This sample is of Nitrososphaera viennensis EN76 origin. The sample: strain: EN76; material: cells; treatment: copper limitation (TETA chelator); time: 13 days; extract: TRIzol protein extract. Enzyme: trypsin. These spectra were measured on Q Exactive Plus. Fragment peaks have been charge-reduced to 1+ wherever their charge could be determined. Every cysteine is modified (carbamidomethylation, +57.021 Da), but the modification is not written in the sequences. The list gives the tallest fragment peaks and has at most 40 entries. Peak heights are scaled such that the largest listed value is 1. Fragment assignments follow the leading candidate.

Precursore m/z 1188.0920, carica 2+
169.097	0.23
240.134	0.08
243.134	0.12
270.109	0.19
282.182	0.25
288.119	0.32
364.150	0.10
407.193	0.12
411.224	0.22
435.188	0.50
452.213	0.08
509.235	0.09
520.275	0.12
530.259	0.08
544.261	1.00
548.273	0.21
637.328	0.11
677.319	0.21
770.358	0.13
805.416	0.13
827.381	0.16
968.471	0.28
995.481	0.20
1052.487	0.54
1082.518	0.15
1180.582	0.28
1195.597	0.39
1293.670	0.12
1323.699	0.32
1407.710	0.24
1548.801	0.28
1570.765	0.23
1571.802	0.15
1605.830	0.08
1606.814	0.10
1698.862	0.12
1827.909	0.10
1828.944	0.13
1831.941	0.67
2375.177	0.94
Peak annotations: y5 (544.261), y7 +PE (770.358), y8 +G (827.381), y10 +PA (995.481), y11 +G (1052.487), y12 +K (1180.582), y13 +L (1293.670), y14 +N (1407.710), y15 +Y (1570.765), y16 +K (1698.862), y17 +E (1827.909), b3 +ASE (288.119), b4 +F (435.188), b5 +I (548.273), b6 +E (677.319), b7 +K (805.416), b8 +Y (968.471), b9 +N (1082.518), b10 +L (1195.597), b11 +K (1323.699), b14 +GPA (1548.801), b15 +G (1605.830), b17 +PE (1831.941), b3-H2O (270.109), b5-H2O (530.259), a4 (407.193), a5 (520.275), p (2375.177), PA internal (169.097), IE internal (243.134), PAI internal (282.182), SEF internal (364.150), EPAI internal (411.224), PAGPE internal (452.213)
Suggested sequence: ASEFIEKYNLKGPAGPEPAIED
Conf.: secure, 99%
Mods: none; Molecular formula: C107H163N25O36; Theoretical neutral mass: 2374.1693 Da; Precursor mass error: +0.1 ppm; Bond coverage: 13 of 21; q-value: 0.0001; Protein match: Uncharacterized protein (NVIE_020700, A0A060HME5); Residues: 74-95; Species: Nitrososphaera viennensis; Observed mass: 2374.169 Da